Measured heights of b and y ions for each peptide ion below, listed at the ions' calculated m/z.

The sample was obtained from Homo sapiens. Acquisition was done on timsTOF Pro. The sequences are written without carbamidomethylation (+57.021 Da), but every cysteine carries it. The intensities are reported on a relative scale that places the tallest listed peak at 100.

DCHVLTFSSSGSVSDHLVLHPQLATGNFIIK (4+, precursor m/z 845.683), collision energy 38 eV
260.197 59 y_2
413.124 83 b_3
512.192 94 b_4
524.232 70 b_9(2+)
601.351 88 y_11(2+)
625.276 37 b_5
669.880 82 y_12(2+)
691.414 55 y_6
726.324 73 b_6
732.825 91 b_14(2+)
792.461 38 y_7
832.498 100 y_15(2+)
873.392 52 b_7
976.583 59 y_9
1002.057 63 y_18(2+)
1021.486 79 b_19(2+)
1090.016 57 b_20(2+)
1134.488 33 b_10
1201.694 21 y_11
1278.542 73 b_12
1294.632 80 b_24(2+)
1434.766 45 y_27(2+)

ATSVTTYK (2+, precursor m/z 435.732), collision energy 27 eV
310.176 14 y_2
411.224 56 y_3
512.271 49 y_4
611.340 48 y_5
698.372 100 y_6
799.420 29 y_7

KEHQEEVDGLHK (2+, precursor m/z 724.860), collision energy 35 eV
284.172 100 y_2
454.277 44 y_4
569.304 36 y_5
652.305 68 b_5
781.348 63 b_6
797.415 27 y_7
880.416 50 b_7
926.458 14 y_8
995.443 40 b_8
1052.464 68 b_9
1054.516 47 y_9
1165.548 45 b_10
1191.575 18 y_10
1302.607 46 b_11

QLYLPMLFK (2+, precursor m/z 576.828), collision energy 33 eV
294.181 79 y_2
518.297 55 b_4
538.306 73 y_4
635.359 100 y_5
748.443 86 y_6
911.506 58 y_7
1024.590 61 y_8

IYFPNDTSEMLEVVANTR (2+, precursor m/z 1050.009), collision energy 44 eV
277.155 70 b_2
390.210 64 y_3
424.223 72 b_3
461.247 60 y_4
560.315 32 y_5
659.383 100 y_6
750.346 49 b_6
788.426 66 y_7
901.510 98 y_8
1032.551 89 y_9
1067.468 44 b_9
1161.593 74 y_10
1248.625 46 y_11
1311.593 64 b_11
1349.673 68 y_12
1578.743 28 y_14

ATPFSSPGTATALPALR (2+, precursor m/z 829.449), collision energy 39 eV
456.293 81 y_4
591.277 53 b_6
741.462 19 y_7
812.499 58 y_8
913.547 100 y_9
970.568 42 y_10
1018.484 34 b_11
1067.621 71 y_11
1485.806 9 y_15

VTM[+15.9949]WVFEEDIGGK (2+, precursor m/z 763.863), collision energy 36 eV
618.309 91 y_6
633.307 52 b_5
747.352 83 y_7
894.420 8 y_8
993.489 100 y_9
1179.568 72 y_10

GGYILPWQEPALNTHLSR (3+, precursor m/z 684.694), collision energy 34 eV
278.114 23 b_3
364.196 12 y_6(2+)
375.235 12 y_3
391.198 33 b_4
420.738 28 y_7(2+)
456.257 19 y_8(2+)
504.282 12 b_5
504.783 36 y_9(2+)
512.294 45 y_4
569.304 19 y_10(2+)
601.334 16 b_6
613.342 25 y_5
633.333 39 y_11(2+)
726.373 30 y_12(2+)
727.385 39 y_6
774.900 71 y_13(2+)
787.414 16 b_7
831.442 27 y_14(2+)
840.469 10 y_7
911.506 15 y_8
915.472 11 b_8
1008.559 100 y_9
1137.601 36 y_10
1265.660 18 y_11
1451.739 8 y_12

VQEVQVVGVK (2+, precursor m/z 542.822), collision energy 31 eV
228.134 7 b_2
303.203 14 y_3
357.177 43 b_3
402.271 40 y_4
456.245 26 b_4
501.340 26 y_5
584.304 19 b_5
629.398 30 y_6
683.372 13 b_6
728.466 16 y_7
857.509 100 y_8
985.568 11 y_9

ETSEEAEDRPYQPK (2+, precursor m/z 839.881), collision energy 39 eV
244.166 63 y_2
372.224 86 y_3
535.287 65 y_4
576.215 40 b_5
788.441 100 y_6
891.321 38 b_8
903.468 38 y_7
1103.548 37 y_9
1232.591 53 y_10
1361.633 50 y_11
1435.597 33 b_12

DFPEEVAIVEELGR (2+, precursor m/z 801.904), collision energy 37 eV
345.224 100 y_3
474.267 68 y_4
603.310 76 y_5
618.241 84 b_5
702.378 44 y_6
717.309 46 b_6
788.346 70 b_7
815.462 45 y_7
886.499 67 y_8
985.568 75 y_9
1114.610 23 y_10
1129.541 54 b_10
1243.653 45 y_11
1340.706 57 y_12